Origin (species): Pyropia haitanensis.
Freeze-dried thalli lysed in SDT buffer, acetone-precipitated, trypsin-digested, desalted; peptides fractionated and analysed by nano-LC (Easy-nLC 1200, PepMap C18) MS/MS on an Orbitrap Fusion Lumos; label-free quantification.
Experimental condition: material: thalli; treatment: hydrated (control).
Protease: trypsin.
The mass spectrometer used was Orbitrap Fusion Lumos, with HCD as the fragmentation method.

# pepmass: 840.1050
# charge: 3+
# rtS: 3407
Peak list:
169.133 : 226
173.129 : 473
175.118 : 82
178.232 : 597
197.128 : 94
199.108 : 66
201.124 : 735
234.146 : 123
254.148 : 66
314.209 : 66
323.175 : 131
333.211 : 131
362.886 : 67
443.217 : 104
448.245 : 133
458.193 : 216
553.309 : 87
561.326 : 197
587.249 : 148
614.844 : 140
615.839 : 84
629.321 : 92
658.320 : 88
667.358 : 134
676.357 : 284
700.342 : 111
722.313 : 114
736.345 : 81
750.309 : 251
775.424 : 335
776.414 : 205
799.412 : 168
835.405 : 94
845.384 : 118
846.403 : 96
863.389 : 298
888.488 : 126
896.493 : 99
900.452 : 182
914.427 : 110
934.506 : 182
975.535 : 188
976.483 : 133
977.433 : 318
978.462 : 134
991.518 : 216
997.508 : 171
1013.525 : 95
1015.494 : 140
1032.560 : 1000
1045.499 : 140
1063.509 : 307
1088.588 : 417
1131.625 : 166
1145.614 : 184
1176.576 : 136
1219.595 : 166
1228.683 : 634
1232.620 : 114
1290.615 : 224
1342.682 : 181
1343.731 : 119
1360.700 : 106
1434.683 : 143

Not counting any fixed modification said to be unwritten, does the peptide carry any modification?
No reportable modification.

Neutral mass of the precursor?
Using (m/z − 1.00728) × 3, the mass is 2517.293 Da.

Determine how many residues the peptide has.
The peptide is 24 residues long.

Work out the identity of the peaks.
169.133 -> int PV-28, 173.129 -> a2, 197.128 -> int PV, 199.108 -> int PT, 201.124 -> b2, 234.146 -> y2, 314.209 -> b3, 443.217 -> int DVDI, 561.326 -> y5, 614.844 -> y12^2, 676.357 -> y6, 775.424 -> y7, 888.488 -> y8, 975.535 -> y9, 1032.560 -> y10, 1045.499 -> b10-18, 1063.509 -> b10, 1131.625 -> y11, 1176.576 -> b11, 1228.683 -> y12, 1290.615 -> b12

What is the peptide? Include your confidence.
TVLPTSGDEYINPVGSLVDVDISK
ID confidence: 99%

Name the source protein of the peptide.
Uncharacterized protein (I4F81_000204, A0ACC3BI88, Pyropia yezoensis), residues 1005 to 1028.

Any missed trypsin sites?
None present.